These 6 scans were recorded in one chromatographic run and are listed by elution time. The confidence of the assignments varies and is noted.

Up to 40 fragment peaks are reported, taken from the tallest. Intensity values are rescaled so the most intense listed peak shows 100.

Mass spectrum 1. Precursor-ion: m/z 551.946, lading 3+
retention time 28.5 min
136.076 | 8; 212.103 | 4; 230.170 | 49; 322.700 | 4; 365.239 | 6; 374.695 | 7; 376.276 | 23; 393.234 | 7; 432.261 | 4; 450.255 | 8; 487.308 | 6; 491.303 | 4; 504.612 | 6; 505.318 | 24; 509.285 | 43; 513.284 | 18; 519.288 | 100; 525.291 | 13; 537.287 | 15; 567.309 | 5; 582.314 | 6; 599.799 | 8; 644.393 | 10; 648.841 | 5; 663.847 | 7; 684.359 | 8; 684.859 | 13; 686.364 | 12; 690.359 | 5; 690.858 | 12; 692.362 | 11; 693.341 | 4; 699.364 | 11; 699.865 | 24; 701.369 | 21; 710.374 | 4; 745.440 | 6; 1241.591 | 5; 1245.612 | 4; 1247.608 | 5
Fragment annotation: imm(Y) = 136.076; cleaved tag = 230.170; y3-NH3^2+ = 322.700; a1 = 365.239; y1 = 376.276; b1 = 393.234; y5^2+ = 432.261; b2 = 450.255; y2-H2O = 487.308; y2 = 505.318; precursor-H3PO4^3+ = 519.288; b3 = 537.287; y9-H3PO4^2+ = 582.314; y3-NH3 = 644.393; b5-H3PO4 = 693.341; y4-NH3 = 745.440
Suggested sequence: [TMT6plex]-YGSSS[Phospho]TTREK[TMT6plex]
P(correct): 55%
Alternatives: [TMT6plex]-YGSS[Phospho]STTREK[TMT6plex] (40%)
Protein match: Polyadenylate-binding protein-interacting protein 1, putative (PF3D7_1107300, Q8IIS9) | Neutral mass: 1652.816 Da

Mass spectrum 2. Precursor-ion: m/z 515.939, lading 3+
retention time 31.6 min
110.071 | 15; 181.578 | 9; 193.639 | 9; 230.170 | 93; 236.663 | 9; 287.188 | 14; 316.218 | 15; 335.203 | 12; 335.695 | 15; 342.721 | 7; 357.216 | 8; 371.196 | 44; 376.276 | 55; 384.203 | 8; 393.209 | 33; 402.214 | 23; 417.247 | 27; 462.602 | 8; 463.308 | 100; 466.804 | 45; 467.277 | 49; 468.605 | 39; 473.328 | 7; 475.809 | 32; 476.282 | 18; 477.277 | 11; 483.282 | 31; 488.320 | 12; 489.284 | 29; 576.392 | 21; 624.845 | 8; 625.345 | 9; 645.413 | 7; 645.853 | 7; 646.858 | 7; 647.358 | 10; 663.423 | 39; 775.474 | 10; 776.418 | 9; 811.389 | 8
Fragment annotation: b1^2+ = 193.639; cleaved tag = 230.170; b4-H3PO4^2+ = 335.695; y1 = 376.276; b5-H3PO4^2+ = 393.209; y2 = 463.308; precursor-H3PO4^3+ = 483.282; y3 = 576.392; y4-H2O = 645.413; y4 = 663.423
Suggested sequence: [TMT6plex]-RNTS[Phospho]DSLSK[TMT6plex]
P(correct): 70%
Alternatives: [TMT6plex]-RNT[Phospho]SDSLSK[TMT6plex] (30%)
Protein match: histone acetyltransferase (PF3D7_0416400, C0H4A7) | Neutral mass: 1544.795 Da

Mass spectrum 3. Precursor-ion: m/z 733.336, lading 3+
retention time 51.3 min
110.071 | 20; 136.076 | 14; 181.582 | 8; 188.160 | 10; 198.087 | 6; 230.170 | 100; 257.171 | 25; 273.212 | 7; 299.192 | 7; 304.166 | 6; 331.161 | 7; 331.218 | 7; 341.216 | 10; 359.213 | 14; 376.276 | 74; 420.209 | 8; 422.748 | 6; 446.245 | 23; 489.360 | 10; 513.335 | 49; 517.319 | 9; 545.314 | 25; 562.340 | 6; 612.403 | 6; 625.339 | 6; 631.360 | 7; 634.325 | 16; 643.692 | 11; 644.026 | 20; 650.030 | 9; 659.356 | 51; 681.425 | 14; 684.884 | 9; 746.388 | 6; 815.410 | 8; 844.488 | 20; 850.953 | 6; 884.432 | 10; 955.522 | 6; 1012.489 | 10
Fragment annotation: imm(H) = 110.071; imm(Y) = 136.076; cleaved tag = 230.170; y2^2+ = 257.171; a1 = 331.218; y4-H3PO4^2+ = 341.216; b1 = 359.213; y1 = 376.276; y5-H3PO4^2+ = 422.748; b2 = 446.245; y2 = 513.335; a3 = 517.319; b3 = 545.314; y3 = 612.403; a4 = 631.360; b4 = 659.356; y4-H3PO4 = 681.425; b5 = 746.388; b6-H3PO4 = 815.410; y5-H3PO4 = 844.488
Suggested sequence: [TMT6plex]-ESVNSS[Phospho]SQQYS[Phospho]VHK[TMT6plex]
P(correct): 55%
Alternatives: [TMT6plex]-ESVNSSS[Phospho]QQYS[Phospho]VHK[TMT6plex] (45%)
Protein match: Glideosome-associated protein 40, putative (PF3D7_0515700, Q8I3V1) | Neutral mass: 2196.986 Da

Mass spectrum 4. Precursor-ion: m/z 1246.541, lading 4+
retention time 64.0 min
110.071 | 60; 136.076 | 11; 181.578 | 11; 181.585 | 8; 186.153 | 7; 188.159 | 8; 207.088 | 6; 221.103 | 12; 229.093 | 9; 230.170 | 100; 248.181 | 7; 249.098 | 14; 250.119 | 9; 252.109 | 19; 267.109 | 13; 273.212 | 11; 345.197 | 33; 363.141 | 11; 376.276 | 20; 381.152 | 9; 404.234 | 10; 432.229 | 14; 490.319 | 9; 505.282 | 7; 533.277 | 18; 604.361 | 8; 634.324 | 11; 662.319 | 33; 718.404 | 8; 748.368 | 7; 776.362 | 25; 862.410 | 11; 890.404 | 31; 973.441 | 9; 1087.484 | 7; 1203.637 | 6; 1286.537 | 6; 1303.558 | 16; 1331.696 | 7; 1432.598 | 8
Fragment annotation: imm(H) = 110.071; imm(Y) = 136.076; int(NN) = 229.093; cleaved tag = 230.170; int(EH-H2O) = 249.098; int(HN) = 252.109; int(EH) = 267.109; b1 = 345.197; int(EHN-H2O) = 363.141; y1 = 376.276; int(EHN) = 381.152; a2 = 404.234; b2 = 432.229; y2 = 490.319; a3 = 505.282; b3 = 533.277; y3 = 604.361; a4 = 634.324; b4 = 662.319; y4 = 718.404; a5 = 748.368; b5 = 776.362; a6 = 862.410; b6 = 890.404; b7-CH4SO = 973.441; b8-CH4SO = 1087.484; y8 = 1203.637; b10-CH4SO = 1303.558; y9 = 1331.696; b11-CH4SO = 1432.598
Suggested sequence: [TMT6plex]-DSTENNM[Oxidation]NTDEHNYYNNGNIS[Phospho]SNDLENNIQTNNRNNNK[TMT6plex]
P(correct): 30%
Alternatives: [TMT6plex]-DSTENNM[Oxidation]NTDEHNYYNNGNISS[Phospho]NDLENNIQTNNRNNNK[TMT6plex] (30%); [TMT6plex]-DSTENNM[Oxidation]NT[Phospho]DEHNYYNNGNISSNDLENNIQTNNRNNNK[TMT6plex] (15%); [TMT6plex]-DSTENNM[Oxidation]NTDEHNYY[Phospho]NNGNISSNDLENNIQTNNRNNNK[TMT6plex] (5%)
Protein match: Novel putative transporter 1, putative (PF3D7_0104800, Q8I291) | Neutral mass: 4982.135 Da

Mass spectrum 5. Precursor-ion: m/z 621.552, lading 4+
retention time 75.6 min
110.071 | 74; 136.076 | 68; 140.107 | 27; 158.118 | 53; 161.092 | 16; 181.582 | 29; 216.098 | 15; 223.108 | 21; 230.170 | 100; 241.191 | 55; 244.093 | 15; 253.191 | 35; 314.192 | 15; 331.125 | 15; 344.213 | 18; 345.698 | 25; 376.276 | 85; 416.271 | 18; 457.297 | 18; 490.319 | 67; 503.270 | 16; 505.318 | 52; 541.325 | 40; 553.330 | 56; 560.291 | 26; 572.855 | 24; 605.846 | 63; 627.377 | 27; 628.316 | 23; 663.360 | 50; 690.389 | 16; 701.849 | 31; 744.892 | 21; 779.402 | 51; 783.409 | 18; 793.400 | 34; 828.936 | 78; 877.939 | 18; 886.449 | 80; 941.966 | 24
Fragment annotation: imm(H) = 110.071; imm(Y) = 136.076; cleaved tag = 230.170; b4^2+ = 345.698; y1 = 376.276; b2 = 416.271; b7^2+ = 503.270; y2 = 505.318; b3 = 553.330; b8^2+ = 560.291; b4 = 690.389; b11-H3PO4^2+ = 701.849; y4 = 783.409
Suggested sequence: [TMT6plex]-SVHHLSDNVS[Phospho]DLSYDEK[TMT6plex]
P(correct): 90%
Alternatives: [TMT6plex]-SVHHLSDNVSDLS[Phospho]YDEK[TMT6plex] (10%)
Protein match: Calcium-dependent protein kinase 7 (PF3D7_1123100, Q8IID2) | Neutral mass: 2482.179 Da | Order taken from the database: S1-V2, L5-D7, V9-S13, Y14-D15

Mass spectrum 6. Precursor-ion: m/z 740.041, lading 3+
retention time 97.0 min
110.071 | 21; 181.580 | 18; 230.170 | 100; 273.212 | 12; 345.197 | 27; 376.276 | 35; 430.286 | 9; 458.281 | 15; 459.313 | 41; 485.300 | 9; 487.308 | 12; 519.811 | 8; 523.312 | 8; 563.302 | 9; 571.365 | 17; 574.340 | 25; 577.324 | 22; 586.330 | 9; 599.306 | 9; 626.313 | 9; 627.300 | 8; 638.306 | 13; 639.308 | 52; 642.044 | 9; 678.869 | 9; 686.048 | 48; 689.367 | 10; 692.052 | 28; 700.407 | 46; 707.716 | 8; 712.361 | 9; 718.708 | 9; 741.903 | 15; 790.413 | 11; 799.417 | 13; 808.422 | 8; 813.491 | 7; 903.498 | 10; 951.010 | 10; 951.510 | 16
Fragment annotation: cleaved tag = 230.170; b1 = 345.197; y1 = 376.276; a2 = 430.286; b2 = 458.281; y2-CH4SO = 459.313; b6^2+ = 485.300; b7-H3PO4^2+ = 519.811; y2 = 523.312; b3 = 571.365; y3-CH4SO = 574.340; b8-H3PO4^2+ = 577.324; b8^2+ = 626.313; y4-CH4SO = 689.367; b4 = 700.407; precursor-CH4SO^3+ = 718.708; b11-H3PO4^2+ = 741.903; y5-CH4SO = 790.413; b12-H3PO4^2+ = 799.417; b5 = 813.491; y6-CH4SO = 903.498
Suggested sequence: [TMT6plex]-DIIEIRS[Phospho]DLTDDM[Oxidation]K[TMT6plex]
P(correct): 98%
Protein match: SNF2 helicase, putative (PF3D7_0624600, C6KT82) | Neutral mass: 2217.101 Da | Order taken from the database: S7-D8, L9-D12

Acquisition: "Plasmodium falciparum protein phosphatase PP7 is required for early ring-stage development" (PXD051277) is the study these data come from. Taxon: Plasmodium falciparum 3D7. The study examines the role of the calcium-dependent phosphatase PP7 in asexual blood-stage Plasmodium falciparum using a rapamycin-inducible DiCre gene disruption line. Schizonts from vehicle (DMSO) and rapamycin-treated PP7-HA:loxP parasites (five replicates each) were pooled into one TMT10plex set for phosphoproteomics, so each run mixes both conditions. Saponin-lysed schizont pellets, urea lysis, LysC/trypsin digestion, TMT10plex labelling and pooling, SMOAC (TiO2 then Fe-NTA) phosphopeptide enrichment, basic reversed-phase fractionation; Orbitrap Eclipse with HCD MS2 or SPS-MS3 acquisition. The sample: strain: 3D7 DiCre PP7-HA:loxP; material: schizonts (saponin-lysed parasite pellet); medium: RPMI 1640 with Albumax II in human erythrocytes; extract: SMOAC phosphopeptide enrichment, basic reversed-phase fractionation; tmt channels: vehicle (DMSO) vs rapamycin-induced PP7 disruption, 5 each; fraction: fraction 4. Cleaved with trypsin. Instrument used: Orbitrap Eclipse. Fragmentation used: HCD.